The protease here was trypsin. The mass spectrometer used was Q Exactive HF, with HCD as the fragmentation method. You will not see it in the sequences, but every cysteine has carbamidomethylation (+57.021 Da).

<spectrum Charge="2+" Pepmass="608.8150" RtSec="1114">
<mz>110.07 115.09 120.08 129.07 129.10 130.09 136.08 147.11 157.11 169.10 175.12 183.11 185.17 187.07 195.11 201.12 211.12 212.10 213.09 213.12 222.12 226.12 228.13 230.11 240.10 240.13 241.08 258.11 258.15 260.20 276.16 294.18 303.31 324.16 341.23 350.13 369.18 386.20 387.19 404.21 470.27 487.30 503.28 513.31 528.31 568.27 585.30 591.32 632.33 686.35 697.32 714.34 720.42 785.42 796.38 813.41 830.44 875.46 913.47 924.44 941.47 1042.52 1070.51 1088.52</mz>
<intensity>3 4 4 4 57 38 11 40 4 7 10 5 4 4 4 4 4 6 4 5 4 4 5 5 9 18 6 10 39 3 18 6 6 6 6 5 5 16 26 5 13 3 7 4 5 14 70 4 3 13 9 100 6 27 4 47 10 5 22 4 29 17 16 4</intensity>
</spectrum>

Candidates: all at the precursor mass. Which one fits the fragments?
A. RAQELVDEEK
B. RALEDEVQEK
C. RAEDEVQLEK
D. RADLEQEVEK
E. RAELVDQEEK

Option: B; peptide: RALEDEVQEK. Matching b and y ions: 4 for A, 12 for B, 4 for C, 6 for D and 5 for E.

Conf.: secure
Explained peaks: 147.11 (y1); 276.16 (y2); 404.21 (y3); 503.28 (y4); 632.33 (y5); 341.23 (b3); 470.27 (b4); 585.30 (b5); 714.34 (b6); 813.41 (b7); 941.47 (b8); 1070.51 (b9); 129.10 (y1-H2O); 130.09 (y1-NH3); 258.15 (y2-H2O); 386.20 (y3-H2O); 387.19 (y3-NH3); 211.12 (b2-NH3); 568.27 (b5-NH3); 697.32 (b6-NH3); 796.38 (b7-NH3); 924.44 (b8-NH3); 686.35 (a6); 785.42 (a7); 913.47 (a8); 1042.52 (a9); 228.13 (int(VQ)); 230.11 (int(QE-CO)); 240.10 (int(QE-H2O)); 258.11 (int(QE))